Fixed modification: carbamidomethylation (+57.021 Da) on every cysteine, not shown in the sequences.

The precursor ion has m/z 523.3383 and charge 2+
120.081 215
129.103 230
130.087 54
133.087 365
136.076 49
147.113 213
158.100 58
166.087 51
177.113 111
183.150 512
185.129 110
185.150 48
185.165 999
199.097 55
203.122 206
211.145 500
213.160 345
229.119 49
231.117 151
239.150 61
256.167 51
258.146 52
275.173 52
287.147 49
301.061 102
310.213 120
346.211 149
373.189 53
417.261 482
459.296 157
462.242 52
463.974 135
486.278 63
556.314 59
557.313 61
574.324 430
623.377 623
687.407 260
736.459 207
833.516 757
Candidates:
- LVPLVYTIK 0.98
Modified residues: none
Monoisotopic mass: 1044.6583 Da
Bonds covered: 4 of 8
Peak assignments:
| m/z | ion |
|---|---|
| 147.113 | y1 |
| 623.377 | y5 |
| 736.459 | y6 |
| 833.516 | y7 |
| 417.261 | y7 2+ |
| 213.160 | b2 |
| 310.213 | b3 |
| 129.103 | y1-H2O |
| 130.087 | y1-NH3 |
| 185.165 | a2 |
| 183.150 | int PL-CO |
| 211.145 | int PL |
| 136.076 | imm(Y) |
Likely co-fragmented peptide: MVLAAAGGVEHQQLLDLAQK (4+, m/z 523.79): b2 231.117, y2 275.173, y3 346.211, y4 459.296, b5 486.278, b6 557.313, y5 574.324, y6 687.407

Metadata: The sample originates from Homo sapiens. How were the ions fragmented? By HCD.